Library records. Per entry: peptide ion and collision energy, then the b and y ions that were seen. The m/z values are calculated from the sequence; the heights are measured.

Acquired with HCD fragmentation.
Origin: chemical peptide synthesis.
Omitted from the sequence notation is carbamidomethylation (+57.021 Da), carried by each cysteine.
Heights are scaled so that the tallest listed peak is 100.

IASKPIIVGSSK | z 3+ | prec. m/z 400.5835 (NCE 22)
147.113 → 2 <y1>
185.128 → 18 <b2>
234.145 → 3 <y2>
239.137 → 12 <y5²⁺>
295.679 → 3 <y6²⁺>
305.700 → 3 <b6²⁺>
321.177 → 3 <y3>
362.242 → 6 <b7²⁺>
378.198 → 39 <y4>
400.255 → 1 <b4>
400.747 → 14 <y8²⁺>
411.776 → 2 <b8²⁺>
464.795 → 6 <y9²⁺>
477.267 → 41 <y5>
508.311 → 33 <y10²⁺>
543.830 → 100 <y11²⁺>
590.351 → 7 <y6>
610.392 → 18 <b6>
703.435 → 1 <y7>
723.476 → 12 <b7>
800.488 → 27 <y8>

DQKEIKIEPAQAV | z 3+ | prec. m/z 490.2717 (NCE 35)
118.086 → 100 <y1>
189.123 → 69 <y2>
244.093 → 37 <b2>
372.188 → 7 <b3>
428.250 → 2 <y8²⁺>
485.272 → 3 <y5>
492.772 → 36 <b8²⁺>
501.230 → 25 <b4>
541.298 → 19 <b9²⁺>
576.817 → 26 <b10²⁺>
613.361 → 5 <y11²⁺>
614.314 → 27 <y6>
640.846 → 9 <b11²⁺>
676.364 → 2 <b12²⁺>
742.409 → 4 <b6>
855.493 → 4 <y8>
984.536 → 12 <b8>
1152.626 → 3 <b10>

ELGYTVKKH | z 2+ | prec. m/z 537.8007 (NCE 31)
156.077 → 100 <y1>
243.134 → 19 <b2>
284.172 → 14 <y2>
300.155 → 11 <b3>
306.695 → 5 <y5²⁺>
388.227 → 9 <y6²⁺>
412.267 → 18 <y3>
416.737 → 42 <y7²⁺>
463.219 → 2 <b4>
473.279 → 23 <y8²⁺>
564.266 → 2 <b5>
612.383 → 38 <y5>
663.335 → 3 <b6>
775.446 → 8 <y6>
832.468 → 53 <y7>
919.525 → 19 <b8>

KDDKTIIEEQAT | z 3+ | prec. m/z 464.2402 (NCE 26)
120.066 → 100 <y1>
191.103 → 16 <y2>
244.129 → 4 <b2>
294.653 → 1 <b5²⁺>
351.195 → 9 <b6²⁺>
359.156 → 6 <b3>
407.737 → 7 <b7²⁺>
472.258 → 10 <b8²⁺>
487.251 → 10 <b4>
536.780 → 23 <b9²⁺>
588.299 → 4 <b5>
600.809 → 37 <b10²⁺>
636.328 → 11 <b11²⁺>
701.383 → 10 <b6>
814.467 → 7 <b7>
943.509 → 4 <b8>
1072.552 → 6 <b9>

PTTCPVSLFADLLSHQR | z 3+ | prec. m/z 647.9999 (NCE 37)
175.119 → 21 <y1>
199.108 → 20 <b2>
220.622 → 8 <y3²⁺>
264.138 → 14 <y4²⁺>
300.155 → 10 <b3>
303.178 → 22 <y2>
320.680 → 5 <y5²⁺>
377.222 → 6 <y6²⁺>
434.735 → 4 <y7²⁺>
440.236 → 28 <y3>
460.186 → 36 <b4>
470.254 → 5 <y8²⁺>
527.268 → 100 <y4>
543.788 → 7 <y9²⁺>
557.239 → 5 <b5>
600.330 → 2 <y10²⁺>
640.353 → 75 <y5>
643.846 → 6 <y11²⁺>
656.307 → 13 <b6>
693.380 → 2 <y12²⁺>
741.907 → 8 <y13²⁺>
743.339 → 17 <b7>
753.437 → 58 <y6>
820.411 → 5 <b15²⁺>
821.922 → 1 <y14²⁺>
856.423 → 14 <b8>
868.464 → 54 <y7>
939.501 → 63 <y8>
1003.492 → 2 <b9>
1086.569 → 48 <y9>
1189.556 → 7 <b11>
1199.653 → 13 <y10>
1286.685 → 32 <y11>
1385.754 → 5 <y12>
1482.806 → 13 <y13>

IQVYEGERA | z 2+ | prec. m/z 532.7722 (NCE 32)
242.150 → 45 <b2>
246.156 → 3 <y2>
341.218 → 7 <b3>
362.667 → 2 <y6²⁺>
432.220 → 18 <y4>
561.263 → 14 <y5>
724.326 → 51 <y6>
823.394 → 100 <y7>
951.453 → 13 <y8>

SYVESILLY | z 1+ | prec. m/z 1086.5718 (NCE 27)
251.103 → 43 <b2>
295.165 → 19 <y2>
350.171 → 64 <b3>
479.214 → 69 <b4>
566.246 → 64 <b5>
679.330 → 81 <b6>
792.414 → 100 <b7>
905.498 → 29 <b8>

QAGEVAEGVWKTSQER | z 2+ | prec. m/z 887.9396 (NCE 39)
175.119 → 95 <y1>
200.103 → 33 <b2>
257.124 → 15 <b3>
304.162 → 19 <y2>
386.167 → 37 <b4>
519.252 → 44 <y4>
620.300 → 77 <y5>
748.395 → 73 <y6>
934.474 → 100 <y7>
1033.542 → 23 <y8>
1090.564 → 99 <y9>
1219.607 → 66 <y10>
1290.644 → 93 <y11>
1389.712 → 37 <y12>
1518.755 → 18 <y13>
1575.776 → 26 <y14>

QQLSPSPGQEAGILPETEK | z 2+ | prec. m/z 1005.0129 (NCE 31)
147.113 → 5 <y1>
257.124 → 32 <b2>
276.155 → 5 <y2>
370.208 → 17 <b3>
377.203 → 18 <y3>
506.246 → 4 <y4>
603.298 → 100 <y5>
641.325 → 2 <b6>
684.854 → 21 <y13²⁺>
716.383 → 34 <y6>
728.370 → 3 <y14²⁺>
776.896 → 10 <y15²⁺>
820.412 → 5 <y16²⁺>
829.467 → 4 <y7>
886.488 → 17 <y8>
957.525 → 15 <y9>
1086.568 → 10 <y10>
1180.559 → 1 <b12>
1214.626 → 2 <y11>
1271.648 → 4 <y12>
1293.643 → 2 <b13>
1368.701 → 32 <y13>
1406.727 → 3 <b14>
1455.733 → 5 <y14>
1552.785 → 30 <y15>
1639.817 → 10 <y16>
1752.901 → 4 <y17>

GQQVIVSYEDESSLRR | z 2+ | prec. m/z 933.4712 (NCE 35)
175.119 → 47 <y1>
186.087 → 47 <b2>
314.146 → 100 <b3>
413.214 → 59 <b4>
526.298 → 19 <b5>
618.368 → 12 <y5>
621.291 → 9 <y10²⁺>
625.367 → 6 <b6>
670.826 → 9 <y11²⁺>
727.368 → 19 <y12²⁺>
747.411 → 41 <y6>
776.902 → 6 <y13²⁺>
840.931 → 16 <y14²⁺>
862.438 → 12 <y7>
991.480 → 3 <y8>
1241.576 → 19 <y10>
1340.644 → 16 <y11>
1453.728 → 12 <y12>
1552.797 → 3 <y13>
1691.823 → 3 <b15>

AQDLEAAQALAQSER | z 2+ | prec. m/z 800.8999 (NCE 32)
175.119 → 24 <y1>
200.103 → 39 <b2>
315.130 → 76 <b3>
391.194 → 20 <y3>
428.214 → 9 <b4>
519.252 → 20 <y4>
557.257 → 9 <b5>
590.289 → 43 <y5>
628.294 → 4 <b6>
699.331 → 9 <b7>
703.373 → 39 <y6>
774.410 → 61 <y7>
902.469 → 73 <y8>
973.506 → 76 <y9>
1044.543 → 100 <y10>
1173.586 → 66 <y11>
1210.606 → 3 <b12>
1286.670 → 20 <y12>
1401.697 → 40 <y13>

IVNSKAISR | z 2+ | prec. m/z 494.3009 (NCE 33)
175.119 → 6 <y1>
213.160 → 22 <b2>
262.151 → 6 <y2>
287.687 → 2 <y5²⁺>
327.203 → 7 <b3>
331.203 → 6 <y6²⁺>
375.235 → 8 <y3>
388.225 → 43 <y7²⁺>
414.235 → 2 <b4>
437.759 → 47 <y8²⁺>
446.272 → 32 <y4>
574.367 → 16 <y5>
613.367 → 2 <b6>
661.399 → 31 <y6>
775.442 → 100 <y7>
874.510 → 12 <y8>